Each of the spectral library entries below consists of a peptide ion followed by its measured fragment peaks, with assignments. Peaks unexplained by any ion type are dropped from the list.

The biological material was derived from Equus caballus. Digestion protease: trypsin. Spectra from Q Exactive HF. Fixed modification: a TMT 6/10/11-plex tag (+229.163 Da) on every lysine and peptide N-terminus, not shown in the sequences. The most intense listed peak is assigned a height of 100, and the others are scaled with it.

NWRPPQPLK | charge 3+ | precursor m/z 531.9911
112.0870 9 immonium R-NH3
159.0913 9 immonium W
195.1126 11 internal PP
226.1179 14 internal PQ
230.1698 71 intact tag
316.2173 8 a1
323.1710 24 internal PPQ
335.1862 8 b3-NH3++
343.7000 12 b3++
344.2123 38 b1
376.2749 48 y1
383.7132 31 b4-NH3++
454.7903 19 y6++
489.3602 19 y2
502.2964 8 a2
504.7820 15 b6++
530.2915 28 b2
553.3083 10 b7++
586.4119 100 y3
625.8817 8 y8++
669.3658 78 b3-NH3
686.3929 5 b3
697.4440 20 y4-NH3
811.5220 12 y5
908.5750 30 y6
991.5273 8 b6-NH3
Assignment confidence: high, 99%